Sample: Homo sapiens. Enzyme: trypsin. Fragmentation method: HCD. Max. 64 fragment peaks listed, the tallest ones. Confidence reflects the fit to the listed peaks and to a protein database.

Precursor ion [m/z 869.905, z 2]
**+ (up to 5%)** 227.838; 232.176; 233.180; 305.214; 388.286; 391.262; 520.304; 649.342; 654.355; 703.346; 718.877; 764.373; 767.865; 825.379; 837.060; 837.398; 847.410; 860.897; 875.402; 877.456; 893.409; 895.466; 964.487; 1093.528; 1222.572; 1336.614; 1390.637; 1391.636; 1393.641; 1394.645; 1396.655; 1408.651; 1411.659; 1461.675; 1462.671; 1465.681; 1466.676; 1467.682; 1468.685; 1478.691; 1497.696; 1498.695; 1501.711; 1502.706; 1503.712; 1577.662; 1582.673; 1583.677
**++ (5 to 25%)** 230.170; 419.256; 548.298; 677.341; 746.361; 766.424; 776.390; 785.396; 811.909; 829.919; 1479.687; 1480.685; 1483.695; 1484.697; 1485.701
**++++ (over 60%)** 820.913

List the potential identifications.
(tmtpro)-NEES(ph)EK(tmtpro)EDA, confident, 99%

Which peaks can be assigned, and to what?
305.214 [whole tag]; 391.262 [a1]; 419.256 [b1]; 520.304 [a2]; 548.298 [b2]; 649.342 [a3]; 654.355 [b6-H3PO4²⁺]; 677.341 [b3]; 703.346 [b6²⁺]; 718.877 [b7-H3PO4²⁺]; 746.361 [b4-H3PO4]; 766.424 [y4]; 767.865 [b7²⁺]; 776.390 [b8-H3PO4²⁺]; 820.913 [precursor-H3PO4²⁺]; 825.379 [b8²⁺]; 860.897 [precursor-H2O²⁺]; 875.402 [b5-H3PO4]; 877.456 [y5-H2O]; 895.466 [y5]; 964.487 [y6-H3PO4]; 1093.528 [y7-H3PO4]; 1222.572 [y8-H3PO4]

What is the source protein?
Large ribosomal subunit protein uL1m (MRPL1, Q9BYD6), residues 317 to 325.

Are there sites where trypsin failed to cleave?
Cleavage did not occur after K6; the total is 1.

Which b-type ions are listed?
b1, b2, b3, b6, b7 and b8.